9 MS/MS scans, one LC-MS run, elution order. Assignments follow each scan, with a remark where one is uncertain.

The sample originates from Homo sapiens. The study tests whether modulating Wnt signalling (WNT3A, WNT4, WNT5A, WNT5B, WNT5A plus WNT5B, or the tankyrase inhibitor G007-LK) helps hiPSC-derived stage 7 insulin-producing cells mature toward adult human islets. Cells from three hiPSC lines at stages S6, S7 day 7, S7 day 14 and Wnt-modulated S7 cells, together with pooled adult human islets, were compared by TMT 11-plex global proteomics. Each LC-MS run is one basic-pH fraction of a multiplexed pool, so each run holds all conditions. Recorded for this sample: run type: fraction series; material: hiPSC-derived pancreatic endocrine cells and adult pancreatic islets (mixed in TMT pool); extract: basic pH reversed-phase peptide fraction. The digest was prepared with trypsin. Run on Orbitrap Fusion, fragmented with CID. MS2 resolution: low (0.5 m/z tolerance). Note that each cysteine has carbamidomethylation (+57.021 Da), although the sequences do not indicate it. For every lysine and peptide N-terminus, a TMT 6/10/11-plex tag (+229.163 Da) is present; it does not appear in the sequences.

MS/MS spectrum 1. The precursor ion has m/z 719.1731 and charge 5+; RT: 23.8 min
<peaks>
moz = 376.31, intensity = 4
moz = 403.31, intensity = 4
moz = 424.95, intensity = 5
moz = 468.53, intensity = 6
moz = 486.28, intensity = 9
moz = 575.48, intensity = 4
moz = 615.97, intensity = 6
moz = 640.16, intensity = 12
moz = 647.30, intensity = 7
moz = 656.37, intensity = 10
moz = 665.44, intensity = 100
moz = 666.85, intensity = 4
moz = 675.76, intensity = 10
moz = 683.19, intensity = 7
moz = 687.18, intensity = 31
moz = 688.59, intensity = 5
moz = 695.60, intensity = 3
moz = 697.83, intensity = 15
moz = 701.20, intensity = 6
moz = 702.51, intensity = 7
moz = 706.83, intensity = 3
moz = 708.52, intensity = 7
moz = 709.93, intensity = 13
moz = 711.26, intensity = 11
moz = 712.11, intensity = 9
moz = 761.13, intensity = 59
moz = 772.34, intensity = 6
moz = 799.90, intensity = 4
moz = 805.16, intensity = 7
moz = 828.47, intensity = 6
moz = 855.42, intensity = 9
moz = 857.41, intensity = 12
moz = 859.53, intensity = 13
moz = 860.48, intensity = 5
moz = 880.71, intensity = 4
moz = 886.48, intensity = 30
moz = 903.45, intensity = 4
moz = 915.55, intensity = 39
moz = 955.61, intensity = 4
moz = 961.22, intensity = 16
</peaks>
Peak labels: 376.31 (y1); 486.28 (b2); 575.48 (y6^2); 640.16 (y7^2); 656.37 (b10^2); 711.26 (b4); 761.13 (y14^3); 857.41 (y17^3); 886.48 (y18^3); 915.55 (y19^3); 961.22 (y20^3)
Sequences that fit: {"QQPQHSSSSN(deam)GVKMENDESAKEEK": "leaning, 75%", "QQPQHSSSSNGVKMEN(deam)DESAKEEK": "doubtful, 5%", "none of these": "doubtful, 20%"}
These differ only in where the modification sits.

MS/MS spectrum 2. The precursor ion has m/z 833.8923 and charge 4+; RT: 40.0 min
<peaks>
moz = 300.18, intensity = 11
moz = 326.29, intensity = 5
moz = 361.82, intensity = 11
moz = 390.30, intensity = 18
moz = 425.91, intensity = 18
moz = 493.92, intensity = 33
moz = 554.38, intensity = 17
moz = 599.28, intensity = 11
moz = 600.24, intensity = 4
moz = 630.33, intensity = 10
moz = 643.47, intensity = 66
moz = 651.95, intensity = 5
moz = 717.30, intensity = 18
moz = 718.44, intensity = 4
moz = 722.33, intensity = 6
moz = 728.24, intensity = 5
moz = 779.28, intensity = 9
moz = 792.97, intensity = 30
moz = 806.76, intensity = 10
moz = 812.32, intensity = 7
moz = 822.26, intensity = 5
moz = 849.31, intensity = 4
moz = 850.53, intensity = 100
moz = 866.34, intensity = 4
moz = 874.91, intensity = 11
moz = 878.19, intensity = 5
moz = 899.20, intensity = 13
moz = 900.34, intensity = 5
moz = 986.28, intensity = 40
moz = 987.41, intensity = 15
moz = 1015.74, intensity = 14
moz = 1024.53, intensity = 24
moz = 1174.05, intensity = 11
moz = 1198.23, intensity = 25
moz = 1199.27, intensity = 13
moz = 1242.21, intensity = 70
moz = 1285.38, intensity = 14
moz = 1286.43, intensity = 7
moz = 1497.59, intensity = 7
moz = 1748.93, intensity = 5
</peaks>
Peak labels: 326.29 (b5^2); 361.82 (b6^2); 390.30 (b7^2); 425.91 (b8^2); 493.92 (y10^2); 554.38 (b4); 630.33 (y6); 643.47 (y13^2); 651.95 (b13^2); 717.30 (y7); 718.44 (y7 M+1); 722.33 (b6); 779.28 (b7); 792.97 (y16^2); 874.91 (b17^2); 878.19 (y18^2); 986.28 (y10); 987.41 (y10 M+1); 1015.74 (b20-18^2 or y20^2); 1024.53 (b20^2); 1174.05 (b23^2); 1242.21 (y25^2); 1285.38 (y13); 1286.43 (y13 M+1); 1748.93 (b17)
Sequences that fit: {"GPP(ox)GPAGAP(ox)GPQGFQGNP(ox)GEP(ox)GEP(ox)GVSGPMGP(ox)R": "doubtful, 25%", "GP(ox)PGPAGAP(ox)GPQGFQGNP(ox)GEP(ox)GEP(ox)GVSGPM(ox)GPR": "doubtful, 10%", "none of these": "leaning, 65%"}
These differ only in where the modification sits.

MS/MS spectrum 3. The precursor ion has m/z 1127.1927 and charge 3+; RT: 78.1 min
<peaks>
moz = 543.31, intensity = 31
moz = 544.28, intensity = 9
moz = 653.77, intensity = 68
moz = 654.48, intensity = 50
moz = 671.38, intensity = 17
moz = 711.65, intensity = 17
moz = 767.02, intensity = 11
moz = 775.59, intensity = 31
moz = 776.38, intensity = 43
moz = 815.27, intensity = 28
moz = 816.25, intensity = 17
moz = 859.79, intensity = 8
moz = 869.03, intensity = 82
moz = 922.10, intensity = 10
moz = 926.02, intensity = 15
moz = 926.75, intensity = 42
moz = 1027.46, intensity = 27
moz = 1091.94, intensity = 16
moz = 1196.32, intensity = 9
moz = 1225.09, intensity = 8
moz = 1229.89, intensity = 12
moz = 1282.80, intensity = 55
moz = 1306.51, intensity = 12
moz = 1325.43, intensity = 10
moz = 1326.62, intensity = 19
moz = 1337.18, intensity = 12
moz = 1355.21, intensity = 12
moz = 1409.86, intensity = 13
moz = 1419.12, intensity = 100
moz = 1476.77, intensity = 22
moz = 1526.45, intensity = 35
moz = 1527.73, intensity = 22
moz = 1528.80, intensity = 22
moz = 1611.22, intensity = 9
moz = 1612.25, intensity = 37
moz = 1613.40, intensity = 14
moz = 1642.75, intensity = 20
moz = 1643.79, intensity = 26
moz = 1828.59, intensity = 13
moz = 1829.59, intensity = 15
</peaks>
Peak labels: 543.31 (b3); 544.28 (b3 M+1); 653.77 (y10^2); 671.38 (y4); 776.38 (y12^2 or b5-17); 869.03 (y14^2); 926.75 (y15^2); 1027.46 (y17^2); 1091.94 (y18^2); 1225.09 (b19^2); 1229.89 (y20^2); 1282.80 (b20^2); 1337.18 (y22^2); 1419.12 (y23^2); 1527.73 (b11); 1528.80 (b11 M+1); 1642.75 (b12)
Sequences that fit: {"VVDYSQFQESDDADEDYGRDSGPPTK selected as M+1": "leaning, 70%", "VVDYSQ(deam)FQESDDADEDYGRDSGPPTK": "doubtful, 10%", "VVDYSQFQ(deam)ESDDADEDYGRDSGPPTK": "doubtful, 5%"}

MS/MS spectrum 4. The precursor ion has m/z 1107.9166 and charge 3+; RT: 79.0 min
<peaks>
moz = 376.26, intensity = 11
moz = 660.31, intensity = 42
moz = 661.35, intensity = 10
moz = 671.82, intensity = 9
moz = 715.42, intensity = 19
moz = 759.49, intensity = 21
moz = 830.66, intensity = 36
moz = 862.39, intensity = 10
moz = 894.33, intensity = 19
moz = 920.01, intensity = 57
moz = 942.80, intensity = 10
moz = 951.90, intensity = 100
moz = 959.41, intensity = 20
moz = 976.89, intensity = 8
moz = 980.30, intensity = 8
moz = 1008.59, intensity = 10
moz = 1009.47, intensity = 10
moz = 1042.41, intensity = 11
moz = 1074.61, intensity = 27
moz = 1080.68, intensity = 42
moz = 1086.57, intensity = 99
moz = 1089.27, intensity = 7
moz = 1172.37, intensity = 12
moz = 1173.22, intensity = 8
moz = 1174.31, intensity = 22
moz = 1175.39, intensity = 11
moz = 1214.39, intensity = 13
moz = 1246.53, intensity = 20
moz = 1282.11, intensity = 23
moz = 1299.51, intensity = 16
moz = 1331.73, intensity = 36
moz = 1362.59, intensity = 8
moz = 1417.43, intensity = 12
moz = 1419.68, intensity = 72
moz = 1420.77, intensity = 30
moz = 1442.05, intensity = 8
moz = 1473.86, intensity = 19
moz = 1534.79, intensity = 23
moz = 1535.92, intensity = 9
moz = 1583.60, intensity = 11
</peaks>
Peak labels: 376.26 (y1); 660.31 (y4); 661.35 (y4 M+1); 671.82 (b8^2); 715.42 (b2); 759.49 (y5); 830.66 (y6 or b11^2); 894.33 (b12^2); 951.90 (b13^2); 959.41 (y7 or b4); 980.30 (b14^2); 1009.47 (b15^2); 1074.61 (b16^2); 1246.53 (b19^2 or y22-18^2); 1282.11 (b20^2); 1331.73 (b21^2); 1362.59 (y11); 1417.43 (b23^2); 1419.68 (y12); 1420.77 (y12 M+1); 1473.86 (b24^2 or y24-18^2); 1534.79 (y13); 1535.92 (y13 M+1)
Sequences that fit: {"QKPM(ox)NVGLSETQN(deam)GGMSQEAVGNIK": "leaning, 75%", "QKP(ox)MNVGLSETQN(deam)GGMSQEAVGNIK": "doubtful, 20%"}
These differ only in where the modification sits.

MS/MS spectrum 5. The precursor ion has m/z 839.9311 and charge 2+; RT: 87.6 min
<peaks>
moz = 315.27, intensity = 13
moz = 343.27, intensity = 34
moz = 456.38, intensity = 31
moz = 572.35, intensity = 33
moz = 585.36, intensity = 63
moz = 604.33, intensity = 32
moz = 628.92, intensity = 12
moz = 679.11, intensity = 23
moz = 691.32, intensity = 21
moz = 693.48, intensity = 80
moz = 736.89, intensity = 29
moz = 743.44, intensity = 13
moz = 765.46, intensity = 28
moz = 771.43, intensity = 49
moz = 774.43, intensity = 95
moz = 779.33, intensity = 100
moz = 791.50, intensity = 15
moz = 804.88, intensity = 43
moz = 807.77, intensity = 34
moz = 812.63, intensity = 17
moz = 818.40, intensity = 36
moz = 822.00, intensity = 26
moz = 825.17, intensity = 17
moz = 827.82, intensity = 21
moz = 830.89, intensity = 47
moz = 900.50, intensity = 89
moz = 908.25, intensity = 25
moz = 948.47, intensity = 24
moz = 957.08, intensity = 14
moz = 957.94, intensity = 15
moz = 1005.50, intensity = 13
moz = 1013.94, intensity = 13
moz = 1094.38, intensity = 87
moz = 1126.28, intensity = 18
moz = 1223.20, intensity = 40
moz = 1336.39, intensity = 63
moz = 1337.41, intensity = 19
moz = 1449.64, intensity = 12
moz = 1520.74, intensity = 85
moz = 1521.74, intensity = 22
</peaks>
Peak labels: 315.27 (a1); 343.27 (b1); 456.38 (b2); 572.35 (b8^2); 585.36 (b3); 628.92 (b9^2); 693.48 (b10^2); 736.89 (b11^2); 743.44 (a5); 765.46 (b12^2); 771.43 (b5); 779.33 (y7); 830.89 (precursor-18^2); 900.50 (b6); 908.25 (y8); 1094.38 (y10); 1223.20 (y11); 1336.39 (y12); 1337.41 (y12 M+1)
Sequences that fit: {"LLEGEESRLESGM": "confident, 99%"}

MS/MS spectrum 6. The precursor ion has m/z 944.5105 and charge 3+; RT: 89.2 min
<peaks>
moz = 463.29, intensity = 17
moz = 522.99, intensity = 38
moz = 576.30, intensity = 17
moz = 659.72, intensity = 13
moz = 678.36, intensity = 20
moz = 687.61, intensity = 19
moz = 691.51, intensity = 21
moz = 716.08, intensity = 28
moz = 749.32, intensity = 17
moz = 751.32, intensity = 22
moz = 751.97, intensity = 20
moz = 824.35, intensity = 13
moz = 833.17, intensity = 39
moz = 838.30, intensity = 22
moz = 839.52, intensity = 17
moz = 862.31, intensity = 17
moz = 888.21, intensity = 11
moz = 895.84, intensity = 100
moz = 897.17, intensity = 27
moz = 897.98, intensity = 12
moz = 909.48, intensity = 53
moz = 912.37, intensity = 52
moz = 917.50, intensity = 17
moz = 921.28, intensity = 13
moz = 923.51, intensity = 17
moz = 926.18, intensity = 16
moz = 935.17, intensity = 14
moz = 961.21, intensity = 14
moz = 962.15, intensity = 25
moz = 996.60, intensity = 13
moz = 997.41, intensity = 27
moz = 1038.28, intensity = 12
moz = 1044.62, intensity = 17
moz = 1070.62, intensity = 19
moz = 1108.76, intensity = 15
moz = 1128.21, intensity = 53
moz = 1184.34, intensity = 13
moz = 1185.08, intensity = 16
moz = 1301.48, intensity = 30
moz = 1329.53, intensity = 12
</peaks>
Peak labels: 463.29 (y2); 522.99 (b5^2); 576.30 (y3); 687.61 (b8^2); 691.51 (y4); 716.08 (b9^2); 751.32 (b10^2); 833.17 (b11^2); 897.17 (b12^2); 909.48 (y6); 997.41 (b14^2); 1044.62 (b5); 1070.62 (b15^2); 1128.21 (b16^2); 1185.08 (b17^2); 1329.53 (y9)
Sequences that fit: {"KQTIDNSQGAYQEAFDISK selected as M+1": "fairly confident, 85%", "none of these": "doubtful, 15%"}

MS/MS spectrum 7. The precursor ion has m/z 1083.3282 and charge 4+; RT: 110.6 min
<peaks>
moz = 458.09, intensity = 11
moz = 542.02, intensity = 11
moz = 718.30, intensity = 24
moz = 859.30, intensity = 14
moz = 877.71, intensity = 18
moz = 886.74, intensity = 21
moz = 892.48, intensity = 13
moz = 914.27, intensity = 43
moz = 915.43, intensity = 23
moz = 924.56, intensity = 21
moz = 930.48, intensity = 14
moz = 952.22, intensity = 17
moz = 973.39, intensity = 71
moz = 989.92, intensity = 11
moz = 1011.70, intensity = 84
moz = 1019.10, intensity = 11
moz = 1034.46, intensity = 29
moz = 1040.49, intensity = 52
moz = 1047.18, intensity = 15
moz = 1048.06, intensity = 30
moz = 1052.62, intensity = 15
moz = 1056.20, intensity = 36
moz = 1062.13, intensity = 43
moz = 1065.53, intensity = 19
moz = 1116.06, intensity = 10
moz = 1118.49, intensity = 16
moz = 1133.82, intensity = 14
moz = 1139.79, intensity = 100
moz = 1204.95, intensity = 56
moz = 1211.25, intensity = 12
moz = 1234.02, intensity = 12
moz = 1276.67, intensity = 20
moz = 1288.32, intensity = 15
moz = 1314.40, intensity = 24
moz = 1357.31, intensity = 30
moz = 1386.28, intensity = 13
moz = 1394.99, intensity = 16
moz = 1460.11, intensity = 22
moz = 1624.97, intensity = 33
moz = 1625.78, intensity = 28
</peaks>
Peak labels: 542.02 (y10^2); 718.30 (y6); 877.71 (b11^2); 892.48 (b21^3); 914.27 (y8); 915.43 (y8 M+1); 930.48 (b22^3); 973.39 (b23^3); 1040.49 (b25^3); 1048.06 (b15^2); 1065.53 (y10-17); 1118.49 (y21^2); 1139.79 (b17^2); 1204.95 (y23^2 or b30^3); 1394.99 (b22^2); 1624.97 (b10); 1625.78 (b10 M+1)
Sequences that fit: {"RVEIQM(ox)PKPAEAPTAPSPAQTLENSEPAPVSQLQSR selected as M+1": "leaning, 65%", "RVEIQ(deam)M(ox)PKPAEAPTAPSPAQTLENSEPAPVSQLQSR": "doubtful, 10%", "none of these": "doubtful, 25%"}
The extra dalton could be deamidation or an isotope peak.

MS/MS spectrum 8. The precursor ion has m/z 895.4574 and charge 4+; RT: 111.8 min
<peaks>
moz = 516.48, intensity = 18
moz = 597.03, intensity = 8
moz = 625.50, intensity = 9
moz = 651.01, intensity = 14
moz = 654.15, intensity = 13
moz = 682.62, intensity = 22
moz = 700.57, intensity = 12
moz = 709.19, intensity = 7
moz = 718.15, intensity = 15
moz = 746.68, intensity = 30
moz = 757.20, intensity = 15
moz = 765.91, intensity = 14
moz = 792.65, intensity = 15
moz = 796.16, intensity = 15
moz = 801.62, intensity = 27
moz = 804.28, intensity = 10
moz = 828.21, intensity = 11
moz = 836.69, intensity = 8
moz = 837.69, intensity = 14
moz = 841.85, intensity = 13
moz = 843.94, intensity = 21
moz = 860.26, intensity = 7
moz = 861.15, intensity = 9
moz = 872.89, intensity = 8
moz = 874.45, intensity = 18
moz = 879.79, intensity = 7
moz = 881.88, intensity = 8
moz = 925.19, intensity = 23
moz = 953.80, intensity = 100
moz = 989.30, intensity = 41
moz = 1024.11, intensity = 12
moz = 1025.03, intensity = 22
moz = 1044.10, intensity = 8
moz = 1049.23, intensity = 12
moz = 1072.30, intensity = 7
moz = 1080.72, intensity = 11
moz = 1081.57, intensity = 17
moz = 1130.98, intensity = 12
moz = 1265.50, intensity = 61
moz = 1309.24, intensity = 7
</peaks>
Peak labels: 597.03 (y13^2); 625.50 (y14^2); 682.62 (y16^2); 718.15 (y17^2); 746.68 (y18^2); 796.16 (y19^2); 801.62 (b15^2); 804.28 (b6); 843.94 (y29^3); 860.26 (y20^2); 872.89 (y30^3); 925.19 (y21^2); 953.80 (y22^2); 989.30 (y23^2); 1044.10 (b20^2); 1130.98 (y26^2); 1265.50 (y29^2)
Sequences that fit: {"DSVDSAGTSPTAVLAAGEEVGAGGGPGGGRPGAGTPLR selected as M+1": "doubtful, 35%", "none of these": "leaning, 65%"}

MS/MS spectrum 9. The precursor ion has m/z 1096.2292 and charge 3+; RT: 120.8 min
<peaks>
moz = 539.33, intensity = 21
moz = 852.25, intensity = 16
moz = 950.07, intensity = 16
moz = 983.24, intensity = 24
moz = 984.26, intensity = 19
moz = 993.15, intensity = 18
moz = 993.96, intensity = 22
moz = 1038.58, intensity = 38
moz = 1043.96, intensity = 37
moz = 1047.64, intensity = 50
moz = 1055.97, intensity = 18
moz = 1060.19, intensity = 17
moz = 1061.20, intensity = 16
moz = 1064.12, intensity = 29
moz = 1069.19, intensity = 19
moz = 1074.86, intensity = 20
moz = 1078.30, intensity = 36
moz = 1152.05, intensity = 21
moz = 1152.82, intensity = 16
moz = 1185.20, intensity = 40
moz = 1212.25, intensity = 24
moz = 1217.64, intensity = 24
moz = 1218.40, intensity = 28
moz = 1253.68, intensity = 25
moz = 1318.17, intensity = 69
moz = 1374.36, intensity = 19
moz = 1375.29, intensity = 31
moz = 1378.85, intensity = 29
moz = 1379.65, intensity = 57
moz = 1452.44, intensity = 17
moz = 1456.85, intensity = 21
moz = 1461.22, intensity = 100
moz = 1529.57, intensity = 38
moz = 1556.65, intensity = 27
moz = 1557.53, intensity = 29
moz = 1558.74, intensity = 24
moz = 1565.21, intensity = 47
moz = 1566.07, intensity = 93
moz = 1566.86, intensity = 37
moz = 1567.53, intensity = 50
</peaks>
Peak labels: 539.33 (y2); 950.07 (y12^2); 993.96 (y13^2); 1152.05 (b16^2); 1217.64 (b17^2); 1374.36 (b20^2); 1378.85 (y20^2)
Sequences that fit: {"HYGYNSYSVSNSEKDIMAEIYK selected as M+1": "tentative, 50%", "HYGYNSYSVSN(deam)SEKDIMAEIYK": "doubtful, 20%", "HYGYN(deam)SYSVSNSEKDIMAEIYK": "doubtful, 10%", "none of these": "doubtful, 20%"}